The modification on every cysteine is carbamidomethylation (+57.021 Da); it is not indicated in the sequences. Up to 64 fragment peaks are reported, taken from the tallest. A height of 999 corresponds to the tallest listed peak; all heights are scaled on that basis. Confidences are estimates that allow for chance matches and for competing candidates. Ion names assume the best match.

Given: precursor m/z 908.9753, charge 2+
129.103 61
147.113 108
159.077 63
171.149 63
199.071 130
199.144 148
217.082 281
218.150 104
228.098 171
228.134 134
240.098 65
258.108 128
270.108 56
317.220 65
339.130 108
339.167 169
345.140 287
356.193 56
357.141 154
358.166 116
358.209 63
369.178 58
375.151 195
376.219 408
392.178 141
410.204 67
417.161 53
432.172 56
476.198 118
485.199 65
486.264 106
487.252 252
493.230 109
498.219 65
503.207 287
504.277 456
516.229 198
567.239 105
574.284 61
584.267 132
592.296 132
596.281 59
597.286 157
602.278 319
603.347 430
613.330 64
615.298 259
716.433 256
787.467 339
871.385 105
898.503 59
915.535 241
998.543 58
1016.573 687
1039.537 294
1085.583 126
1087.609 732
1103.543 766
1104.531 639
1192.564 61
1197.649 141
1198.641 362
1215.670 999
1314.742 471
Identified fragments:
- 129.103: y1-18
- 147.113: y1
- 159.077: b2
- 199.071: internal-SE-18
- 217.082: internal-SE
- 218.150: y2
- 228.098: b3-18
- 228.134: internal-QV
- 240.098: internal-EQ-18
- 258.108: internal-EQ
- 345.140: internal-SEQ
- 356.193: internal-QVQ
- 357.141: b4-18
- 358.209: y4-18
- 375.151: b4
- 376.219: y4
- 432.172: internal-SSEQ
- 485.199: b5-18
- 486.264: y5-18
- 487.252: y5-17
- 503.207: b5
- 504.277: y5
- 574.284: a6
- 584.267: b6-18
- 602.278: b6
- 603.347: y6
- 716.433: y7
- 787.467: y8
- 898.503: y9-17
- 915.535: y9
- 1016.573: y10
- 1087.609: y11
- 1197.649: y12-18
- 1198.641: y12-17
- 1215.670: y12
- 1314.742: y13
Assignment: ASSEQVQATQALVQGTAK (high, 99%)
Share of listed intensity explained: 67% | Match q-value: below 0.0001 | Protein's organism: Myxococcus xanthus | Measured neutral mass: 1815.936 Da | Order not fixed by the main ion series: A1-S2, S3-E4, G15-T16

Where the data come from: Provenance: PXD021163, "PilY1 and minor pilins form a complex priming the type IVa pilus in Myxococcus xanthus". Taxonomy: Myxococcus xanthus DK 1622. Experimental condition: strain: DK1622 derivative. The proteins underwent trypsin digestion. These spectra were measured on Q Exactive.